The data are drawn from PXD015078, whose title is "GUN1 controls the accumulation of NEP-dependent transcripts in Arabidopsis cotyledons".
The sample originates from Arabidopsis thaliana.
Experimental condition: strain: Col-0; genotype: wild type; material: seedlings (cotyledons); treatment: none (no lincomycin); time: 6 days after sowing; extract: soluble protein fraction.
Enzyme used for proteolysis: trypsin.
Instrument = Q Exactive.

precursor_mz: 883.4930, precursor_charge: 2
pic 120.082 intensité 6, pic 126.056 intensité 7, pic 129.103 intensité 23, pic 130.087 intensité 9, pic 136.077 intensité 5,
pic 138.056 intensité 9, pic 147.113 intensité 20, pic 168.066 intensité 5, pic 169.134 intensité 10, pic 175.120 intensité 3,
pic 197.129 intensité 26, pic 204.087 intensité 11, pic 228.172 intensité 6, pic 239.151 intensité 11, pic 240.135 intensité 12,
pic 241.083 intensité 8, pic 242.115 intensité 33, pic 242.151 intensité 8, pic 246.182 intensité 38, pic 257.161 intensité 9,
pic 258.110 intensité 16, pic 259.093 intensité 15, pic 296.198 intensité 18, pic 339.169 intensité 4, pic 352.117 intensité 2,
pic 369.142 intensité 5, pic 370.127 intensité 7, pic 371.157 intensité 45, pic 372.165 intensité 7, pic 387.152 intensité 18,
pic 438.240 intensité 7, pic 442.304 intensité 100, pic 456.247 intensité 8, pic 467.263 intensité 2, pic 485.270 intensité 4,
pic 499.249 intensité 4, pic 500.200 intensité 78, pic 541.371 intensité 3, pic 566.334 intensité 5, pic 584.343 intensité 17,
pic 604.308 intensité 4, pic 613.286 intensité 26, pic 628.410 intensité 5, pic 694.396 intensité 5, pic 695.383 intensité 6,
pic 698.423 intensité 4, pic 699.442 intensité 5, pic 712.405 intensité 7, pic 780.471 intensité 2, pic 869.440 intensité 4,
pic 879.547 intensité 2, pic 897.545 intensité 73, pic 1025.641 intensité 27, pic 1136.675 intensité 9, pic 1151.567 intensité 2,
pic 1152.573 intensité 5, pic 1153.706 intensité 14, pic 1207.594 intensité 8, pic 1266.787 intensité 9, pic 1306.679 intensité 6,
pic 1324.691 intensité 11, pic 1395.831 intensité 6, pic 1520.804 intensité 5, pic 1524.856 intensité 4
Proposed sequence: (ac)-AQEEIQKPTASVPVVK
ID confidence: very strong
Mods: acetylation on the N-terminus; Elemental formula: C78H132N20O26; Monoisotopic mass: 1764.9622 Da; Intensity explained: 82%; Backbone bonds with an ion: 12 of 15; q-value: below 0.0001; Measured neutral mass: 1764.971 Da
Identified fragments:
129.103 y1-H2O
130.087 y1-NH3
147.113 y1
169.134 int(VP-CO)
197.129 int(VP)
228.172 y2-H2O
241.083 int(EE-H2O)
242.115 b2
242.151 int(IQ)
246.182 y2
257.161 int(QK)
258.110 int(QE)
259.093 int(EE)
296.198 int(VPV)
369.142 int(QEE-H2O)
371.157 b3
387.152 int(QEE)
442.304 y4
456.247 int(PTASV)
500.200 b4
541.371 y5
604.308 b11-H2O++
613.286 b5
628.410 y6
698.423 y13++
699.442 y7
869.440 b7
879.547 y9-H2O
897.545 y9
1025.641 y10
1136.675 y11-NH3
1153.706 y11
1207.594 b11-H2O
1266.787 y12
1306.679 b12-H2O
1324.691 b12
1395.831 y13
1520.804 b14
1524.856 y14